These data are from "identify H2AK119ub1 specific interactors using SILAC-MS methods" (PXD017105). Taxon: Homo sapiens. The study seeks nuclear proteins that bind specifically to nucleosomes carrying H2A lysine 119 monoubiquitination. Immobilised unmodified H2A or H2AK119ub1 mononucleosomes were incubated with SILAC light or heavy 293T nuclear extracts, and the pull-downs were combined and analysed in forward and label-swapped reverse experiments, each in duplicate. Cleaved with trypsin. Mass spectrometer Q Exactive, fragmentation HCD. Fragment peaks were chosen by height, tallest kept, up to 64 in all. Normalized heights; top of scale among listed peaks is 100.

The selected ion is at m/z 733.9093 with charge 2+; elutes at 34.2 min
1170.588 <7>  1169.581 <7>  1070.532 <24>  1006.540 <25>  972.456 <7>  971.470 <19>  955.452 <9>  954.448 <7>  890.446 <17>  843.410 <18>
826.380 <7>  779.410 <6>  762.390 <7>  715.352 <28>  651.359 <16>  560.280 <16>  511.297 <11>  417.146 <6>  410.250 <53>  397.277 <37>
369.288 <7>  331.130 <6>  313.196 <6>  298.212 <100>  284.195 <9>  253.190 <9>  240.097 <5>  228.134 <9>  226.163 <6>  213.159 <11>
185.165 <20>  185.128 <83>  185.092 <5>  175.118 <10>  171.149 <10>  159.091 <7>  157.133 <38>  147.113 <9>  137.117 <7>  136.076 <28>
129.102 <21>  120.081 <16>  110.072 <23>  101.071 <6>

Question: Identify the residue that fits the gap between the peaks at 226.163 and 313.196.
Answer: The gap is 87.033, which matches serine (S), residue mass 87.032.

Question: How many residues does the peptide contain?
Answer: A total of 14 residues.

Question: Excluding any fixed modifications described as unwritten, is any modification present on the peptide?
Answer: Yes, this peptide has oxidation on M9 and a heavy SILAC label on K14.

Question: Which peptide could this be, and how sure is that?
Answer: ALIVVQQGM(ox)TPSAK(+8)
Chance of being right: 99%

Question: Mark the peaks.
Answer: 101.071 (Imm-Q) | 137.117 (y1-H2O) | 157.133 (a2) | 185.092 (internal PS) | 185.128 (b2) | 185.165 (internal IV-CO) | 213.159 (internal IV) | 226.163 (y2) | 228.134 (internal VQ) | 298.212 (b3) | 313.196 (y3) | 369.288 (a4) | 397.277 (b4) | 410.250 (y4) | 511.297 (y5) | 715.352 (y7) | 779.410 (y8-CH4SO) | 826.380 (y8-NH3) | 843.410 (y8) | 954.448 (y9-NH3) | 955.452 (y9-NH3 iso1) | 971.470 (y9) | 1006.540 (y10-CH4SO) | 1070.532 (y10)